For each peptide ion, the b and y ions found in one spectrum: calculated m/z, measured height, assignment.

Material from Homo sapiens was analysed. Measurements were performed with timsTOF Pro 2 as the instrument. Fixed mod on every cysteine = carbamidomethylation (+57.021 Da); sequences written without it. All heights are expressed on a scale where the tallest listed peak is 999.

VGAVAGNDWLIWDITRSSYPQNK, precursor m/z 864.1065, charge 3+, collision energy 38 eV
228.13 (404)(b3) 261.16 (757)(y2) 327.20 (419)(b4) 398.24 (494)(b5) 455.26 (479)(b6)
486.27 (328)(y4) 569.30 (45)(b7) 654.83 (656)(y11^2) 684.33 (141)(b8) 747.87 (515)(y12^2)
804.41 (439)(y13^2) 823.39 (212)(y7) 860.95 (414)(y14^2) 870.41 (706)(b9) 953.99 (999)(y15^2)
983.49 (338)(b10) 1011.51 (197)(y16^2) 1068.53 (560)(y17^2) 1096.58 (404)(b11) 1097.04 (919)(y18^2)
1132.56 (928)(y19^2) 1182.09 (969)(y20^2) 1217.61 (459)(y21^2) 1282.66 (45)(b12) 1308.65 (671)(y11)
1494.73 (45)(y12)

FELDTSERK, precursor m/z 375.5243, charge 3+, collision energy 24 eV
277.12 (649)(b2) 303.21 (564)(y2) 310.67 (814)(y5^2) 368.19 (689)(y6^2) 390.20 (410)(b3)
424.73 (509)(y7^2) 432.26 (500)(y3) 505.23 (350)(b4) 519.29 (719)(y4) 620.34 (999)(y5)
735.36 (964)(y6) 848.45 (195)(y7)

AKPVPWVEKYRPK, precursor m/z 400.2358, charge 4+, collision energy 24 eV
396.26 (468)(b4) 400.27 (829)(y3) 460.27 (999)(y7^2) 493.31 (985)(b5) 553.31 (907)(y8^2)
563.33 (418)(y4) 599.83 (843)(b10^2) 601.84 (794)(y9^2) 651.37 (220)(y10^2) 679.39 (149)(b6)
691.42 (411)(y5) 820.47 (283)(y6) 919.54 (652)(y7)

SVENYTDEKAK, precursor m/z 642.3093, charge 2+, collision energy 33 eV
346.24 (630)(y3) 475.29 (921)(y4) 590.31 (834)(y5) 593.26 (844)(b5) 691.36 (795)(y6)
854.43 (999)(y7) 938.37 (572)(b8) 968.47 (514)(y8) 1097.51 (485)(y9) 1137.51 (592)(b10)

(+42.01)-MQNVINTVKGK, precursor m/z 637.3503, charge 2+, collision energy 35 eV
302.12 (642)(b2) 332.23 (451)(y3) 416.16 (467)(b3) 431.30 (220)(y4) 515.23 (196)(b4)
532.35 (222)(y5) 628.31 (128)(b5) 646.39 (341)(y6) 759.47 (999)(y7) 843.40 (147)(b7)
858.54 (202)(y8) 972.58 (262)(y9) 1100.64 (158)(y10) 1127.59 (125)(b10)

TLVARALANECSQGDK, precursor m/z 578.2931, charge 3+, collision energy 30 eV
534.25 (160)(y5) 600.31 (221)(b11^2) 612.38 (64)(b6) 674.82 (155)(y12^2) 694.28 (197)(y6)
710.34 (443)(y13^2) 725.47 (136)(b7) 759.87 (999)(y14^2) 796.50 (311)(b8) 816.41 (335)(y15^2)
823.33 (156)(y7) 910.55 (50)(b9) 937.37 (122)(y8) 1008.41 (92)(y9) 1039.59 (124)(b10)

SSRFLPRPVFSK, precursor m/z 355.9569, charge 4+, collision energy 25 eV
331.17 (999)(b3) 381.21 (631)(y3) 478.24 (883)(b4) 577.33 (515)(y5) 591.32 (999)(b5)
667.39 (789)(y11^2) 733.44 (652)(y6)

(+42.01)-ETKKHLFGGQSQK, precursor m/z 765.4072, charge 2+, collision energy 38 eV
275.17 (845)(y2) 362.20 (999)(y3) 490.26 (683)(y4) 926.51 (683)(b7) 983.53 (529)(b8)
1040.55 (726)(b9) 1255.64 (914)(b11) 1383.70 (248)(b12)

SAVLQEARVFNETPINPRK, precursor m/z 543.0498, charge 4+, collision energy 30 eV
258.14 (488)(b3) 362.73 (873)(y6^2) 371.23 (465)(b4) 400.27 (517)(y3) 428.24 (568)(b8^2)
514.31 (390)(y4) 551.31 (999)(b10^2) 627.39 (465)(y5) 672.85 (609)(b12^2) 723.37 (379)(b13^2)
724.45 (258)(y6) 771.43 (700)(y13^2) 825.49 (436)(y7) 835.95 (591)(y14^2) 899.98 (597)(y15^2)
1068.58 (350)(y9) 1101.61 (350)(b10) 1215.65 (459)(y10)

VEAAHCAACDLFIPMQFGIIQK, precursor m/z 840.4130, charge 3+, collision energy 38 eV
388.26 (337)(y3) 417.25 (394)(y7^2) 501.34 (532)(y4) 508.25 (219)(b5) 531.29 (926)(y9^2)
543.21 (833)(b10^2) 558.36 (414)(y5) 587.84 (739)(y10^2) 599.75 (597)(b11^2) 668.28 (325)(b6)
673.29 (715)(b12^2) 705.43 (772)(y6) 739.32 (325)(b7) 810.36 (280)(b8) 833.49 (268)(y7)
855.44 (321)(y14^2) 890.96 (349)(y15^2) 964.53 (134)(y8) 970.39 (175)(b9) 1009.95 (89)(b18^2)
1061.58 (999)(y9) 1066.49 (382)(b19^2) 1085.41 (300)(b10) 1146.06 (309)(y20^2) 1174.67 (154)(y10)
1198.50 (313)(b11) 1321.73 (97)(y11) 1345.57 (260)(b12) 1458.65 (207)(b13)

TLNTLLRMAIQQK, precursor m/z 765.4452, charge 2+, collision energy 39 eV
403.23 (717)(y3) 516.31 (488)(y4) 543.31 (658)(b5) 874.49 (999)(y7) 987.58 (394)(y8)
1014.58 (605)(b9) 1100.66 (505)(y9) 1127.66 (511)(b10) 1201.71 (511)(y10) 1255.72 (353)(b11)
1315.75 (447)(y11) 1383.78 (423)(b12)

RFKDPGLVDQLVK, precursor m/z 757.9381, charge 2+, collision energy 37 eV
359.27 (571)(y3) 487.32 (236)(y4) 547.30 (999)(b4) 602.35 (285)(y5) 701.42 (500)(y6)
871.52 (335)(y8) 913.53 (159)(b8) 968.58 (620)(y9) 1028.55 (461)(b9) 1156.61 (395)(b10)
1269.69 (428)(b11)

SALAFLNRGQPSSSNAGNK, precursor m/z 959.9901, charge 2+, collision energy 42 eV
343.20 (999)(b4) 389.21 (798)(y4) 861.41 (268)(y9) 1058.57 (168)(b10) 1316.63 (148)(y13)

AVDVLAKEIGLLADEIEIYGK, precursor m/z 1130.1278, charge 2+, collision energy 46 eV
204.13 (932)(y2) 367.20 (826)(y3) 480.28 (768)(y4) 569.33 (941)(b6) 697.42 (720)(b7)
826.47 (999)(b8) 966.48 (836)(y8) 1037.52 (711)(y9) 1222.74 (807)(b12) 1408.80 (643)(b14)